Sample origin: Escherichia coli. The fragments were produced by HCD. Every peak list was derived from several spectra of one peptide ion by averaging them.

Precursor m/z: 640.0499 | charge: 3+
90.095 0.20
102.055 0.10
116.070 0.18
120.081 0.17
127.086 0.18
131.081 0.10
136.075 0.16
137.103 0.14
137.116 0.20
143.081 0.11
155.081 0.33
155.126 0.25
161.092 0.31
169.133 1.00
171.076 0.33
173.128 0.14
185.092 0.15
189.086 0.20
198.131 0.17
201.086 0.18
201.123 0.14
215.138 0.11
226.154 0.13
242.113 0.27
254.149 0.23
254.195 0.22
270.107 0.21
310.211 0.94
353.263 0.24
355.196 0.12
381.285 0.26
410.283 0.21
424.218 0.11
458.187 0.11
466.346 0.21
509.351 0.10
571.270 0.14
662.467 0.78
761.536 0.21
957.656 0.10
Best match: TSAESILTTGPVVPVIVVK(+8.01), fairly confident
PTMs: a heavy SILAC label on K19 | Molecular formula: C81[13C]6H152N18[15N]2O27 | Explained intensity: 53% | Residues whose order the peaks leave open: T1-S2, A3-G10, P11-V12, P14-V15
Assigned peaks:
m/z 155.126: y(1)
m/z 254.195: y(2)
m/z 353.263: y(3)
m/z 466.346: y(4)
m/z 662.467: y(6)
m/z 761.536: y(7)
m/z 957.656: y(9)
m/z 189.086: b(2)
m/z 137.116: y(1)-18
m/z 171.076: b(2)-18
m/z 242.113: b(3)-18
m/z 458.187: b(5)-18
m/z 571.270: b(6)-18
m/z 161.092: a(2)
m/z 254.149: internal GPV
m/z 310.211: internal PVI
m/z 355.196: internal TGPV
m/z 102.055: imm E